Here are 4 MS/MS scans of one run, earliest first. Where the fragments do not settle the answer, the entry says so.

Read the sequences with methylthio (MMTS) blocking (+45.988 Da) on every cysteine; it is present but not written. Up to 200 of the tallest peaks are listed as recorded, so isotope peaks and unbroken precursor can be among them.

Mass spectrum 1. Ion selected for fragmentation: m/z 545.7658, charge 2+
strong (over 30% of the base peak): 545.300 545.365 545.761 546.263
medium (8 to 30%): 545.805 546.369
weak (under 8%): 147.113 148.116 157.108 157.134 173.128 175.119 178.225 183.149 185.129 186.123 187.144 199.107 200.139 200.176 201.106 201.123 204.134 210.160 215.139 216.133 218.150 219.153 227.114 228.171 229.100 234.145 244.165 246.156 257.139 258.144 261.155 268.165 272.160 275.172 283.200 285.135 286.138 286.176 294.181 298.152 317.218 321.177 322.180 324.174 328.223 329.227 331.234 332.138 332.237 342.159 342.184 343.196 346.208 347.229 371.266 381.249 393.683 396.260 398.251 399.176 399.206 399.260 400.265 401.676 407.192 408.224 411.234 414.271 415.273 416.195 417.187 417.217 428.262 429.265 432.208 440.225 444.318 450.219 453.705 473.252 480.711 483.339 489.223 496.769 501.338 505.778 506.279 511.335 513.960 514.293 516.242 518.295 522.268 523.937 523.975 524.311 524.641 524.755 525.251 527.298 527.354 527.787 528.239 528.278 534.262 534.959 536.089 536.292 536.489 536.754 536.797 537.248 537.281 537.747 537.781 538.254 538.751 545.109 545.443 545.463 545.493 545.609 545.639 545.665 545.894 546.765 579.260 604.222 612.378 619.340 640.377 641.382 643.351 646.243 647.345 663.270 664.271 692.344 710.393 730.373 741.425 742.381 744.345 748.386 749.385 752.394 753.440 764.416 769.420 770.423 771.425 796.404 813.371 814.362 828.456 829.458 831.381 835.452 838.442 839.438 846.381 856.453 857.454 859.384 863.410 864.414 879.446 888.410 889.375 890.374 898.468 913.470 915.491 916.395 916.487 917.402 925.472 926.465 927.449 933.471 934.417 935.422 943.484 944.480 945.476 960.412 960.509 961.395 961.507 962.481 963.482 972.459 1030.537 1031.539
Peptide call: IASRPGQCGR (prob. 40%)
Annotation: 157.108 -> y1-H2O | 157.134 -> a2 | 175.119 -> y1 | 185.129 -> b2 | 244.165 -> a3 | 272.160 -> b3 | 332.138 -> y6^2 | 400.265 -> a4 | 401.676 -> y7-NH3^2 | 411.234 -> b4-NH3 | 428.262 -> b4 | 429.265 -> b4 iso1 | 453.705 -> y8^2 | 480.711 -> y9-NH3^2 | 489.223 -> y9^2 | 537.248 -> parent-NH3^2 | 537.747 -> parent-NH3^2 iso1 | 538.254 -> parent-NH3^2 iso2 | 538.751 -> parent-NH3^2 iso3 | 646.243 -> y6-NH3 | 663.270 -> y6 | 664.271 -> y6 iso1 | 710.393 -> b7 | 859.384 -> b8 | 889.375 -> y8-NH3 | 890.374 -> y8-NH3 iso1 | 960.412 -> y9-NH3

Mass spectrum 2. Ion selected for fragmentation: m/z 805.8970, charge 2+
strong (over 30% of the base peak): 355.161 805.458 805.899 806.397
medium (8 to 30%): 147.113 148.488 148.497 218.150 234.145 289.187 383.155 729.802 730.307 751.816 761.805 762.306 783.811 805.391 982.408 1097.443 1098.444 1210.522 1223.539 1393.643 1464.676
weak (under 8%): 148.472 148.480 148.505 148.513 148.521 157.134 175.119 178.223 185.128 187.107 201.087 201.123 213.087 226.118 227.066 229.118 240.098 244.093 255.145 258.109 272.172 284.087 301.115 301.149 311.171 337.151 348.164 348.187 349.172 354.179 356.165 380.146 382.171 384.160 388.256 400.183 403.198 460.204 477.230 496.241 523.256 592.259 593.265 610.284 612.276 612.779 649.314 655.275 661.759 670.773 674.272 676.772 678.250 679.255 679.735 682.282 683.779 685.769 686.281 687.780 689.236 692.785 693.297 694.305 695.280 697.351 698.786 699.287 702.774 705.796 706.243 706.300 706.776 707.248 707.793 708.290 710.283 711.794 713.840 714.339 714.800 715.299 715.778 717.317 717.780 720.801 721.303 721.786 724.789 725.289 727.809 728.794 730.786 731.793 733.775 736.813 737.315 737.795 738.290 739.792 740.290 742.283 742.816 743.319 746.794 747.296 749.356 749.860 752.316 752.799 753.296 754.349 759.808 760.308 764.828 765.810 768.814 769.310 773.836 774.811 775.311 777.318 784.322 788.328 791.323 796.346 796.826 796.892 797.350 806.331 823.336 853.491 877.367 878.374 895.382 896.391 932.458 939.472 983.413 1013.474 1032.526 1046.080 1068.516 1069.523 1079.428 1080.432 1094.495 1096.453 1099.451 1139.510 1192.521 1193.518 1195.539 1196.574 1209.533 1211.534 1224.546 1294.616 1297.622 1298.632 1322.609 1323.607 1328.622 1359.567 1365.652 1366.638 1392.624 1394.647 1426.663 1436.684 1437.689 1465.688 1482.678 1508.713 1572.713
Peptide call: LAETQEEISAEVAAK + a sodium ion in place of a proton (+21.982 Da) (site open) (prob. 90%)
Annotation: 147.113 -> y1 | 157.134 -> a2 | 185.128 -> b2 | 201.123 -> y2-NH3 | 218.150 -> y2 | 289.187 -> y3 | 388.256 -> y4 | 649.314 -> y12^2 | 713.840 -> y13^2 | 714.339 -> y13^2 iso1 | 749.356 -> y14^2 | 749.860 -> y14^2 iso1 | 796.892 -> parent-H2O^2 | 805.899 -> parent^2 | 806.397 -> parent^2 iso1 | 823.336 -> b7 | 939.472 -> y9 | 1068.516 -> y10 | 1069.523 -> y10 iso1 | 1094.495 -> b10 | 1195.539 -> a11 | 1196.574 -> y11 | 1223.539 -> b11 | 1224.546 -> b11 iso1 | 1294.616 -> a12 | 1297.622 -> y12 | 1298.632 -> y12 iso1 | 1322.609 -> b12 | 1323.607 -> b12 iso1 | 1365.652 -> a13 | 1393.643 -> b13 | 1394.647 -> b13 iso1 | 1426.663 -> y13 | 1436.684 -> a14 | 1437.689 -> a14 iso1 | 1464.676 -> b14 | 1465.688 -> b14 iso1

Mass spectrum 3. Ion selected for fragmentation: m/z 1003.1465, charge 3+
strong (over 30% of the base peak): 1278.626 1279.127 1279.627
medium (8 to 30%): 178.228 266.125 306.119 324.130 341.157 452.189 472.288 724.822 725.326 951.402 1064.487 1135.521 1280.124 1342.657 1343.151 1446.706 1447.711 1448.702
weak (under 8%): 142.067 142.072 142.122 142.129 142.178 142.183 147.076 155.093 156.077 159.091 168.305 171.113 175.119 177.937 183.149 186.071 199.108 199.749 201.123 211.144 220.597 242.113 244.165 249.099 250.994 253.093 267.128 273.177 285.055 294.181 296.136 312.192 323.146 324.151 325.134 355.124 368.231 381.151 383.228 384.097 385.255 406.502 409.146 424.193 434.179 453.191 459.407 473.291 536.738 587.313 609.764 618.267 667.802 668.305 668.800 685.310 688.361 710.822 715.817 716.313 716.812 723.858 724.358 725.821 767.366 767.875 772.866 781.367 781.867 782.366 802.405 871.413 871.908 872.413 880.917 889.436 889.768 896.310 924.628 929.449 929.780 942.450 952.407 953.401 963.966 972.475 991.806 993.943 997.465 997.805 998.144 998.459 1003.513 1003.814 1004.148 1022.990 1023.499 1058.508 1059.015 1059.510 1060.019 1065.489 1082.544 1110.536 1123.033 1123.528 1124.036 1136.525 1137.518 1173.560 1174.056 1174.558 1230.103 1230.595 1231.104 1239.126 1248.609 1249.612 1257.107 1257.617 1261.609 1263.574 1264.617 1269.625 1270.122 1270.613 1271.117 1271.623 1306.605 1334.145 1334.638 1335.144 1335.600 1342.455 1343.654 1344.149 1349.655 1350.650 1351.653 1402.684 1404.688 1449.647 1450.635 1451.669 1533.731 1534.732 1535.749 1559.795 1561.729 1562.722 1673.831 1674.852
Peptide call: unidentified

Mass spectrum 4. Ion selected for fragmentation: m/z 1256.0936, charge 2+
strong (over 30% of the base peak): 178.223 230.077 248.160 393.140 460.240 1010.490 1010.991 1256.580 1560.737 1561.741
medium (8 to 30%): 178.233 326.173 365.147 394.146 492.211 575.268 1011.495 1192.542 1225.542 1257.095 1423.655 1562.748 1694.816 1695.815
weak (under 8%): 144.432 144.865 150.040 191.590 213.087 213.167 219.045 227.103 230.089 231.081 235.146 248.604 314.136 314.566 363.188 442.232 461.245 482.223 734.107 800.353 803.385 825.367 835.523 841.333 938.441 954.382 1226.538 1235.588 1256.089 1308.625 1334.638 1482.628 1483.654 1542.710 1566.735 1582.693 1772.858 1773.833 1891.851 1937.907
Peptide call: DNYVPEVSALDQEIIEVDPDTK and a sodium ion in place of a proton (+21.982 Da), position not fixed by the fragments (prob. 90%)
Annotation: 213.087 -> int. DP | 227.103 -> int. PE | 230.077 -> b2 | 231.081 -> b2 iso1 | 248.160 -> y2 | 314.136 -> int. PDT | 326.173 -> int. VPE | 363.188 -> y3 | 365.147 -> a3 | 393.140 -> b3 | 394.146 -> b3 iso1 | 442.232 -> y4-H2O | 460.240 -> y4 | 461.245 -> y4 iso1 | 492.211 -> b4 | 575.268 -> y5 | 800.353 -> b7-NH3 | 825.367 -> y7 | 938.441 -> y8 | 1010.490 -> y18^2 | 1010.991 -> y18^2 iso1 | 1011.495 -> y18^2 iso2 | 1256.089 -> parent^2 | 1308.625 -> y11 | 1423.655 -> y12 | 1694.816 -> y15 | 1695.815 -> y15 iso1

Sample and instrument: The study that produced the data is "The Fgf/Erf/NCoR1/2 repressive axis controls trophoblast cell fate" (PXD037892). Species sampled: Mus musculus. Digestion was done with trypsin. How were the ions fragmented? By HCD.